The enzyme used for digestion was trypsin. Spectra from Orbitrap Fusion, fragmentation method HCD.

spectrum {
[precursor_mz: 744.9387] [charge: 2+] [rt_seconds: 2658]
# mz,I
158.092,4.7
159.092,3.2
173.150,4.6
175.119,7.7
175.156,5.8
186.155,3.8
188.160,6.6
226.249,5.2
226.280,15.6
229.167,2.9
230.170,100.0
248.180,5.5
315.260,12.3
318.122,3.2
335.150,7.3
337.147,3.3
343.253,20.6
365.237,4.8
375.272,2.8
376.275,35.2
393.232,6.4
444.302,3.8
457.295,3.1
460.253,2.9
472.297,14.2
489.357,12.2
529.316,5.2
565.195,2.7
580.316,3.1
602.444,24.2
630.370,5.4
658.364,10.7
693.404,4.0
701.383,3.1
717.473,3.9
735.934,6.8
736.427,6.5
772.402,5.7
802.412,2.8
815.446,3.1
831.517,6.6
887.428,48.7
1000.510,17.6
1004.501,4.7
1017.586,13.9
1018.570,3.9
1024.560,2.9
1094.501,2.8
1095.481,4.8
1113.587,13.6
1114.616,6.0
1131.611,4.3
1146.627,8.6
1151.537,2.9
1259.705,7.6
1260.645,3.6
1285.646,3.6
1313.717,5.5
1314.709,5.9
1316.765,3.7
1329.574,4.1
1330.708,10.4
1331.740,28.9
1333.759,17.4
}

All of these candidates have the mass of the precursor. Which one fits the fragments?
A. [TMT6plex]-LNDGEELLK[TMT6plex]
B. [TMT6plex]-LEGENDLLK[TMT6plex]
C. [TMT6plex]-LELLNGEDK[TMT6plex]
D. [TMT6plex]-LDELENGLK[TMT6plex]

[TMT6plex]-LEGENDLLK[TMT6plex], option B. Match counts for b and y ions: 9 for A, 15 for B, 6 for C and 6 for D.

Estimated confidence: 0.99
Marked peaks:
m/z 376.275: y1
m/z 489.357: y2
m/z 602.444: y3
m/z 717.473: y4
m/z 831.517: y5
m/z 1017.586: y7
m/z 1146.627: y8
m/z 343.253: b1
m/z 472.297: b2
m/z 529.316: b3
m/z 658.364: b4
m/z 772.402: b5
m/z 887.428: b6
m/z 1000.510: b7
m/z 1113.587: b8
m/z 315.260: a1
m/z 444.302: a2
m/z 735.934: prec-H2O^2
m/z 736.427: prec-NH3^2
m/z 230.170: whole tag